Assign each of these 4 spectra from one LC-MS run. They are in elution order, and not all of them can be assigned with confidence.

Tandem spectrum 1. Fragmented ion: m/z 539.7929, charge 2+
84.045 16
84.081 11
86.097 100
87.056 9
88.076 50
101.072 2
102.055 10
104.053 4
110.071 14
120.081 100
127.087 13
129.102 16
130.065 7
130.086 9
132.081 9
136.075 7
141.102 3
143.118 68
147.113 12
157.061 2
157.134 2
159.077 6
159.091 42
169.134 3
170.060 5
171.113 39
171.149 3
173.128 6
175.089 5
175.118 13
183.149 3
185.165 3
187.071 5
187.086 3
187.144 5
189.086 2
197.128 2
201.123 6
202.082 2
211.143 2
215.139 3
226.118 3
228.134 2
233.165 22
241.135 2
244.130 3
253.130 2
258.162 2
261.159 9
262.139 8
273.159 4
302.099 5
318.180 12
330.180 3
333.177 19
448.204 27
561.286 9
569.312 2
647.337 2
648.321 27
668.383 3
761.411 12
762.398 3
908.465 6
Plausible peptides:
* AVFLSLN[Deamidated]ADK	0.99
PTMs: deamidation on N7
What each peak is:
84.045 16 ?
84.081 11 immonium K-NH3
86.097 100 immonium L/I
87.056 9 ?
88.076 50 ?
101.072 2 ?
102.055 10 ?
104.053 4 ?
110.071 14 ?
120.081 100 immonium F
127.087 13 ?
129.102 16 y1-H2O
130.065 7 ?
130.086 9 y1-NH3
132.081 9 ?
136.075 7 ?
141.102 3 ?
143.118 68 a2
147.113 12 y1
157.061 2 ?
157.134 2 ?
159.077 6 internal N[Deamidated]A-CO
159.091 42 ?
169.134 3 ?
170.060 5 ?
171.113 39 b2
171.149 3 ?
173.128 6 internal LS-CO
175.089 5 ?
175.118 13 ?
183.149 3 ?
185.165 3 ?
187.071 5 internal N[Deamidated]A
187.086 3 ?
187.144 5 ?
189.086 2 ?
197.128 2 ?
201.123 6 internal LS
202.082 2 ?
211.143 2 ?
215.139 3 ?
226.118 3 ?
228.134 2 ?
233.165 22 internal FL-CO
241.135 2 ?
244.130 3 y2-H2O
253.130 2 ?
258.162 2 ?
261.159 9 internal FL
262.139 8 y2
273.159 4 ?
302.099 5 internal N[Deamidated]AD
318.180 12 b3
330.180 3 ?
333.177 19 y3
448.204 27 y4
561.286 9 y5
569.312 2 ?
647.337 2 ?
648.321 27 y6
668.383 3 ?
761.411 12 y7
762.398 3 ?
908.465 6 y8

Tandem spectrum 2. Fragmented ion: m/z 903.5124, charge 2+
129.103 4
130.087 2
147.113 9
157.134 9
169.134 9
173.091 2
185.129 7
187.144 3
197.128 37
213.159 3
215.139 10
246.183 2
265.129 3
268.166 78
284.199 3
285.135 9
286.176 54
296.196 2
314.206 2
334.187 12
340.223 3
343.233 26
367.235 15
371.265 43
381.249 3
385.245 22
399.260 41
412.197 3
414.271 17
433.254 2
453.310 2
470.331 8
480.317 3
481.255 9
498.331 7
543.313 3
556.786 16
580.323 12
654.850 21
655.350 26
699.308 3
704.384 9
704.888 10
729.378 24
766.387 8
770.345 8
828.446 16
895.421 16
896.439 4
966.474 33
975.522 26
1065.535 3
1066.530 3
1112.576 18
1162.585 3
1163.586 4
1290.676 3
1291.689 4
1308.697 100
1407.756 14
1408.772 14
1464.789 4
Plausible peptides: no reliable match

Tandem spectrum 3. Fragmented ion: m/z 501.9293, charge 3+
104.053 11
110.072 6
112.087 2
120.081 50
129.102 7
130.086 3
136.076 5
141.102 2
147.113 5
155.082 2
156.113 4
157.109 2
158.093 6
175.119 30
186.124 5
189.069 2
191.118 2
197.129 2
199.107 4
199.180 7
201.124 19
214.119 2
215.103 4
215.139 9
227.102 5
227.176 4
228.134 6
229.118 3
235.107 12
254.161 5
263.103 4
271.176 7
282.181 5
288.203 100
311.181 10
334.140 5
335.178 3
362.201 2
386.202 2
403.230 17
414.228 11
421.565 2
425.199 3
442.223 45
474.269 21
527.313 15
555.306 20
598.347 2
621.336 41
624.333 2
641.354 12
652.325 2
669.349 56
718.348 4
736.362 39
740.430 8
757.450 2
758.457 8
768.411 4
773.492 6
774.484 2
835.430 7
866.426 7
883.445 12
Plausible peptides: none found

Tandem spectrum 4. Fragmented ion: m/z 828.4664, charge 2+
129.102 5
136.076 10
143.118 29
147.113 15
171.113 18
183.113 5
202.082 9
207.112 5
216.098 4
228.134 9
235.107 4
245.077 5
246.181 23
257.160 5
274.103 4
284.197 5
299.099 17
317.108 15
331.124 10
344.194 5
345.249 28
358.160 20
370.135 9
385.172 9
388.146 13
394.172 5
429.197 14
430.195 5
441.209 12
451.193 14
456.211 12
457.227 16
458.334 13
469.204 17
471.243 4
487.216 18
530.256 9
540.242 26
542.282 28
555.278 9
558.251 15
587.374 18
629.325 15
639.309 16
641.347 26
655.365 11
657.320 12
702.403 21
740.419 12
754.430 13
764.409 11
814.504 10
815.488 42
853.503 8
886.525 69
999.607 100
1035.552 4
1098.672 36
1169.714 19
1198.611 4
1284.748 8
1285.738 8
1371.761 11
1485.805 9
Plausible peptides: unknown

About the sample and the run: Proteins were proteolysed with trypsin. Instrument of acquisition: Q Exactive.